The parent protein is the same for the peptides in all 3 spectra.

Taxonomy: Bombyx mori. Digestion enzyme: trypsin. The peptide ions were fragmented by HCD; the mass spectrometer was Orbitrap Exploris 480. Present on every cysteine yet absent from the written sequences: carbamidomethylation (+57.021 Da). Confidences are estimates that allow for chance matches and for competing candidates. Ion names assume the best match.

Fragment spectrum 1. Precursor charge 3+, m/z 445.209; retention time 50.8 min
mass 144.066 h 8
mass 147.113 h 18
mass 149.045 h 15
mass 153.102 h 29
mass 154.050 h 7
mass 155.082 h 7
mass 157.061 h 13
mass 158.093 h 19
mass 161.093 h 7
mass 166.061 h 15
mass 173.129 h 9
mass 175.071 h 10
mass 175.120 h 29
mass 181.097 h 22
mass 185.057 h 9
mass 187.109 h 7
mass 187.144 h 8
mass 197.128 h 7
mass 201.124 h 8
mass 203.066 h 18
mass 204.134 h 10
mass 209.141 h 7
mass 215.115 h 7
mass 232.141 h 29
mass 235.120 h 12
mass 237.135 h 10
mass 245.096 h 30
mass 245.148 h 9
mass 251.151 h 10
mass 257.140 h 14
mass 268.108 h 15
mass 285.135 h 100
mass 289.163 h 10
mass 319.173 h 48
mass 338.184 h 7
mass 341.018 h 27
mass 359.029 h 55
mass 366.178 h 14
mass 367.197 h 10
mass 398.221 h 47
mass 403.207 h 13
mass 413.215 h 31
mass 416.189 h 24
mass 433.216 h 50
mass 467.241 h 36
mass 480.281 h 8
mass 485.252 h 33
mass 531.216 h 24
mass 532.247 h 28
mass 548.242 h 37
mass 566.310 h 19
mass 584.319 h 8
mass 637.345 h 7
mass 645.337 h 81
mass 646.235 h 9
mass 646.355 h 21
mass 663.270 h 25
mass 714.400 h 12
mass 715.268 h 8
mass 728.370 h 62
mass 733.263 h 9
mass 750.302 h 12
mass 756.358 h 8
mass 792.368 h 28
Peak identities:
* 175.12 = y1
* 232.14 = y2
* 319.17 = y3
* 433.22 = y4
* 548.24 = y5
* 663.27 = y6
* 750.30 = y7
* 285.14 = b2
* 398.22 = b3
* 485.25 = b4
* 584.32 = b5
* 158.09 = y1-17
* 215.12 = y2-17
* 416.19 = y4-17
* 531.22 = y5-17
* 467.24 = b4-18
* 566.31 = b5-18
* 257.14 = a2
* 173.13 = IS-28 internal
* 175.07 = SD-28 internal
* 185.06 = SD-18 internal
* 187.11 = SV internal
* 201.12 = IS internal
* 203.07 = SD internal
* 251.15 = HI internal
* 338.18 = HIS internal
ID: FHISVSDDNSGR, probability 0.99

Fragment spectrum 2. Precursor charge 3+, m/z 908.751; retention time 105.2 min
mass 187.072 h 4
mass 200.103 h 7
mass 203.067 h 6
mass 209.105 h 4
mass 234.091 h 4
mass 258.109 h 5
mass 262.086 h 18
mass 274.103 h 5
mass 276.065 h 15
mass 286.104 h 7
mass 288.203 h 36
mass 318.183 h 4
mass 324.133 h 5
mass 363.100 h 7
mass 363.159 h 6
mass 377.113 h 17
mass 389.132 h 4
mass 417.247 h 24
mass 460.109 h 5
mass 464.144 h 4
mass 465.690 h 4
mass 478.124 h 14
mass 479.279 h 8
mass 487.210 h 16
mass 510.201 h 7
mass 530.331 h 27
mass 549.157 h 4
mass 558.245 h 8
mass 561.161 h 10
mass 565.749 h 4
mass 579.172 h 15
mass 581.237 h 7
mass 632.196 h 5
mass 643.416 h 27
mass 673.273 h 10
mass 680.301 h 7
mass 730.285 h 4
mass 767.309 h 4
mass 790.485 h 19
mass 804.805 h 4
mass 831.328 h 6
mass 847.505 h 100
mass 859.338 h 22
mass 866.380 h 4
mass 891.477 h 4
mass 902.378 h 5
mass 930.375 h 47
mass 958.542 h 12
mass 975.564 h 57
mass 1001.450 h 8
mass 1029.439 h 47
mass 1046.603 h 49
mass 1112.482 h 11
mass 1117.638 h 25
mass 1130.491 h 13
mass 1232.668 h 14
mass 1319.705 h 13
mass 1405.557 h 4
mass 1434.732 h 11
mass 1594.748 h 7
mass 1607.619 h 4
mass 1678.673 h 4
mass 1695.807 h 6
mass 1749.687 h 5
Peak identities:
* 288.20 = y2
* 417.25 = y3
* 530.33 = y4
* 643.42 = y5
* 790.49 = y6
* 847.51 = y7
* 975.56 = y8
* 1046.60 = y9
* 1117.64 = y10
* 1232.67 = y11
* 1319.71 = y12
* 1434.73 = y13
* 1594.75 = y14
* 1695.81 = y15
* 487.21 = b3
* 558.25 = b4
* 673.27 = b5
* 859.34 = b7
* 930.38 = b8
* 465.69 = b8^2
* 1029.44 = b9
* 1130.49 = b10
* 565.75 = b10^2
* 1405.56 = b12
* 1607.62 = b14
* 1749.69 = b16
* 958.54 = y8-17
* 479.28 = y8-18^2
* 1112.48 = b10-18
* 902.38 = a8
* 1001.45 = a9
* 187.07 = AD internal
* 200.10 = AQ internal
* 203.07 = DS internal
* 209.11 = HA internal
* 234.09 = TC-28 internal
* 258.11 = GEA internal
* 262.09 = TC internal
* 274.10 = SDA internal
* 276.07 = CD internal
* 318.18 = GFL internal
* 324.13 = HAD internal
* 363.10 = CDS internal
* 377.11 = TCD internal
* 389.13 = DSDA internal
* 464.14 = TCDS internal
* 478.12 = CDSD internal
ID: YWHADGEAVTCDSDAAQGFLLELR, probability 0.99

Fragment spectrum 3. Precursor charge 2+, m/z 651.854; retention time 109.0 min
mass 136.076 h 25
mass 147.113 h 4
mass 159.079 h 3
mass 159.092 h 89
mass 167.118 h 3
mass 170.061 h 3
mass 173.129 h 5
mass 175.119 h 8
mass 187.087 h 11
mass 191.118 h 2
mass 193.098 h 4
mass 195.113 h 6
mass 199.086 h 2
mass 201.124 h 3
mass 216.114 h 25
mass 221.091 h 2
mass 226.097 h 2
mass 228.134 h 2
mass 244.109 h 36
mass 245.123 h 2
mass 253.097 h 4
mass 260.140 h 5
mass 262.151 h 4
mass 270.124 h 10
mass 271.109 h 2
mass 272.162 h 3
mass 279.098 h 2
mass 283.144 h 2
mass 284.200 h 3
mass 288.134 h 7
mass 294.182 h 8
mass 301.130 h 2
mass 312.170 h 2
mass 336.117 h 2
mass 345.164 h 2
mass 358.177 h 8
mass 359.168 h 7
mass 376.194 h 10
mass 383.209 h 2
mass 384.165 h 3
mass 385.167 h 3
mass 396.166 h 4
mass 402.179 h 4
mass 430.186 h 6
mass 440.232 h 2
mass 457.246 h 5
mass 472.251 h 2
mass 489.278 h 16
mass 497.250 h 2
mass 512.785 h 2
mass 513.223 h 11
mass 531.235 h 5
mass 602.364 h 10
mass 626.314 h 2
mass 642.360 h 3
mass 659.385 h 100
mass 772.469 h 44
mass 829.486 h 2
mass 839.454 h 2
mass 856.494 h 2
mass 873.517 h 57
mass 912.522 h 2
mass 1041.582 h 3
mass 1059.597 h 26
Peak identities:
* 175.12 = y1
* 262.15 = y2
* 376.19 = y3
* 489.28 = y4
* 602.36 = y5
* 659.39 = y6
* 772.47 = y7
* 873.52 = y8
* 1059.60 = y9
* 244.11 = b2
* 430.19 = b3
* 531.24 = b4
* 245.12 = y2-17
* 359.17 = y3-17
* 472.25 = y4-17
* 642.36 = y6-17
* 856.49 = y8-17
* 1041.58 = y9-18
* 226.10 = b2-18
* 513.22 = b4-18
* 626.31 = b5-18
* 216.11 = a2
* 228.13 = IN internal
* 260.14 = WT-28 internal
* 270.12 = WT-18 internal
* 272.16 = TIG internal
* 288.13 = WT internal
* 159.09 = W immonium
ID: GWWTIGLINSR, probability 0.99

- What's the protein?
  Fascin (A0A8R2M300).

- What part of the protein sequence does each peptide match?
  GWWTIGLINSR (23-33), FHISVSDDNSGR (104-115), YWHADGEAVTCDSDAAQGFLLELR (449-472).

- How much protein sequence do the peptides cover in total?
  Sequence coverage is 9% (47 of 511 residues).